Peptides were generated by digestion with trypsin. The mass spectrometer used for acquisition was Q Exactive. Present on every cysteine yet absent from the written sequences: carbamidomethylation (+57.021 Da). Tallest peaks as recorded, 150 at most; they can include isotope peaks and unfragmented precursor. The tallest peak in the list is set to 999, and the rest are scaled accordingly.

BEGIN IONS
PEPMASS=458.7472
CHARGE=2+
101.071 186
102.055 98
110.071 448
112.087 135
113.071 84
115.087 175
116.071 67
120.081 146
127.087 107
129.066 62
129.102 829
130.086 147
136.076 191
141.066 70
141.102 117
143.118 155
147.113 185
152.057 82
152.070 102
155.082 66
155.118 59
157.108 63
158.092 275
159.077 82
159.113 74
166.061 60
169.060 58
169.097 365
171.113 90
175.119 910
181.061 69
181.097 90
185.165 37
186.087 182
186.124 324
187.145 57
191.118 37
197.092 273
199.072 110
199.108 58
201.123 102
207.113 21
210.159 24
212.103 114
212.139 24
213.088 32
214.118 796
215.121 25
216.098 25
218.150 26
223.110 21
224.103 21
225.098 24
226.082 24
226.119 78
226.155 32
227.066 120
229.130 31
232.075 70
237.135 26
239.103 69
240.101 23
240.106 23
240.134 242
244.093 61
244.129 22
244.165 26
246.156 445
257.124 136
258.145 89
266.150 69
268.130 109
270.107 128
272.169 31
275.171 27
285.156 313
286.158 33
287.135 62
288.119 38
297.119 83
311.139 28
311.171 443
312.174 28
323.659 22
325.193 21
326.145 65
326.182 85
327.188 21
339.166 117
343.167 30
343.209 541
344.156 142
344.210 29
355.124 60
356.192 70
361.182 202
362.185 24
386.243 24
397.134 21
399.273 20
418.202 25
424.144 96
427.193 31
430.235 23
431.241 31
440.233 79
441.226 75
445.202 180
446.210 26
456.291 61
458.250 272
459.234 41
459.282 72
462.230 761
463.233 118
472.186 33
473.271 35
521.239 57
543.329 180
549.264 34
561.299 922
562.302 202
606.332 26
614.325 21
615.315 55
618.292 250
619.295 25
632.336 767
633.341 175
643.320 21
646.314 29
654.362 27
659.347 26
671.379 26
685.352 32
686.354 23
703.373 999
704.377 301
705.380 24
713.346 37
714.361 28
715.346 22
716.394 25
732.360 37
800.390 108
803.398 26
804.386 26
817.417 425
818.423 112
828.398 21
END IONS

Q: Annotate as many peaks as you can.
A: 175.119 is y1 | 361.182 is y3 | 462.230 is y4 | 561.299 is y5 | 632.336 is y6 | 703.373 is y7 | 817.417 is y8 | 214.118 is b2 | 285.156 is b3 | 356.192 is b4 | 157.108 is y1-H2O | 158.092 is y1-NH3 | 287.135 is y2-NH3 | 344.156 is y3-NH3 | 445.202 is y4-NH3 | 614.325 is y6-H2O | 615.315 is y6-NH3 | 800.390 is y8-NH3 | 197.092 is b2-NH3 | 268.130 is b3-NH3 | 339.166 is b4-NH3 | 186.124 is a2 | 141.066 is int(TG-H2O) | 143.118 is int(AV-CO) | 159.077 is int(TG) | 171.113 is int(AV) | 186.087 is int(NA) | 201.123 is int(VT) | 240.134 is int(VTG-H2O) | 257.124 is int(NAA) | 258.145 is int(VTG) | 270.107 is int(TGE-H2O) | 288.119 is int(TGE) | 102.055 is imm(E) | 112.087 is imm(R-NH3) | 215.121 is b2 M+1 | 286.158 is b3 M+1 | 362.185 is y3 M+1 | 463.233 is y4 M+1 | 562.302 is y5 M+1 | 633.341 is y6 M+1 | 704.377 is y7 M+1 | 705.380 is y7 M+2 | 818.423 is y8 M+1

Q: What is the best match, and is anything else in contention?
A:
1. VNAAVTGER - 99%

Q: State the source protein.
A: Cytidine deaminase (NCU08359, Q7SGQ6), residues 64 to 72.

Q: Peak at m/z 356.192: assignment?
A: Ion: b4. m/z: 356.192. Corresponds to the first 4 residues (VNAA), charge 1+.

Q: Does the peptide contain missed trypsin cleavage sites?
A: No.

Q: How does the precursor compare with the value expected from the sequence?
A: Theoretical m/z = 458.7460, thus error = +2.7 ppm.